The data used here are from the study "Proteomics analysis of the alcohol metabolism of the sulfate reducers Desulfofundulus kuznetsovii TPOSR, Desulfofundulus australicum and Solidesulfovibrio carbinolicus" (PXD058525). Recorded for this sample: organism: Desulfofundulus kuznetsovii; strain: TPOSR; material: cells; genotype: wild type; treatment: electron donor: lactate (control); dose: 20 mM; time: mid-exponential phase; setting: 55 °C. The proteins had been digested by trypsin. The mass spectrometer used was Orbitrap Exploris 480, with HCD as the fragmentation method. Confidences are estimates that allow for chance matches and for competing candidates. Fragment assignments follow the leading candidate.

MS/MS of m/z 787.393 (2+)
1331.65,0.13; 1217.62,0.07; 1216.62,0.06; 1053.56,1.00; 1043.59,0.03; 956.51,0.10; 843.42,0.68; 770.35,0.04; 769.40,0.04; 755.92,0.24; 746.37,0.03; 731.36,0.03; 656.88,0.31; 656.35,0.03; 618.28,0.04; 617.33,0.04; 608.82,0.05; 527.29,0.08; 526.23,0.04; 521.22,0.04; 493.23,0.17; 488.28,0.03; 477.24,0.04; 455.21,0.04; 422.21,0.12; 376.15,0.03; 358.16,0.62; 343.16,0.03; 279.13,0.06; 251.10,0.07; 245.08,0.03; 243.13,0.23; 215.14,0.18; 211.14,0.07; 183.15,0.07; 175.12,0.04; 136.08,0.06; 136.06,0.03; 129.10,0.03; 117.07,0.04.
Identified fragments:
175.12 y1
488.28 y4
617.33 y5
746.37 y6
843.42 y7
422.21 y7^2+
956.51 y8
1053.56 y9
527.29 y9^2+
1216.62 y10
608.82 y10^2+
1331.65 y11
243.13 b2
358.16 b3
521.22 b4
618.28 b5
731.36 b6
215.14 a2
493.23 a4
183.15 internal-PL-CO
211.14 internal-PL
245.08 internal-ED
136.08 Y immonium
1217.62 y10 M+1
Proposed peptides:
1. LEDYPLPEEELAR [secure, 99%]
Modified residues: none; Elemental formula: C70H108N16O25; Theoretical neutral mass: 1572.7672 Da; Intensity explained: 79%; Cleavages seen: 9 of 12; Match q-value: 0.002; Measured neutral mass: 1572.771 Da; Stretches of unproven order: L1-E2, E10-A12